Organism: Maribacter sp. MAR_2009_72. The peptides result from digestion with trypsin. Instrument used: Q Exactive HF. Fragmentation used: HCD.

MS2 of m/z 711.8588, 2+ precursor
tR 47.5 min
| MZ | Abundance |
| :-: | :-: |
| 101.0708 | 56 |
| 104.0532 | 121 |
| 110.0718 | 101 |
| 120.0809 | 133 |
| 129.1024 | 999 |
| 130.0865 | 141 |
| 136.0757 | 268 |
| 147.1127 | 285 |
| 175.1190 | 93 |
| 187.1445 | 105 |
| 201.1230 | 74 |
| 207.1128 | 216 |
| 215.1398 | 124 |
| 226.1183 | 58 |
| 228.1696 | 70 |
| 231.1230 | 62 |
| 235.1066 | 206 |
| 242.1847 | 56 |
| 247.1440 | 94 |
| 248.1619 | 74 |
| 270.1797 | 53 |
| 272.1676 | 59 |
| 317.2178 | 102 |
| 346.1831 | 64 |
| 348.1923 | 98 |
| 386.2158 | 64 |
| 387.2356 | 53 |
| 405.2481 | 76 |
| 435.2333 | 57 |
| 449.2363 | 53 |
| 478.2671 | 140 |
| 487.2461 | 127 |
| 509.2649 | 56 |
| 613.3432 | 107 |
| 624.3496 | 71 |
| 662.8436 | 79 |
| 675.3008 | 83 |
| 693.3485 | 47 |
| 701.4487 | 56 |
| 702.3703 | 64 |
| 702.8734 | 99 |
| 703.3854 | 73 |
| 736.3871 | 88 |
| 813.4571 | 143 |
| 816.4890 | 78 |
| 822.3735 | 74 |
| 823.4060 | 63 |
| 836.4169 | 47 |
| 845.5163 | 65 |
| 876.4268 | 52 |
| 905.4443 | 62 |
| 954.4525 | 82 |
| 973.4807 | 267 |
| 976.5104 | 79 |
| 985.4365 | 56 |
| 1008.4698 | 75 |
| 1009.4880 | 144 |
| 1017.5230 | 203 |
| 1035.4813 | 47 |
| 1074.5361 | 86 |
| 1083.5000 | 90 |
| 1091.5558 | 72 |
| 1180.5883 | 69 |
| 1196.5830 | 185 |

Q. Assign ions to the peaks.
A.
175.1190: y(1)
272.1676: y(2)
386.2158: y(3)
613.3432: y(5)
813.4571: y(7)
976.5104: y(8)
1091.5558: y(9)
201.1230: b(2)
348.1923: y(6)-NH3^2+
1074.5361: y(9)-NH3
101.0708: immonium Q
104.0532: immonium M
136.0757: immonium Y

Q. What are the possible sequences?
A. LSMDYTVQVNPR (0.99)
Further peaks fit a co-eluting peptide: KLYPEAELPSFK, 2+, precursor 711.39. Ions: y(1) 147.1127, b(2) 242.1847, b(3) 405.2481, y(4) 478.2671, y(9) 1017.5230, y(10) 1180.5883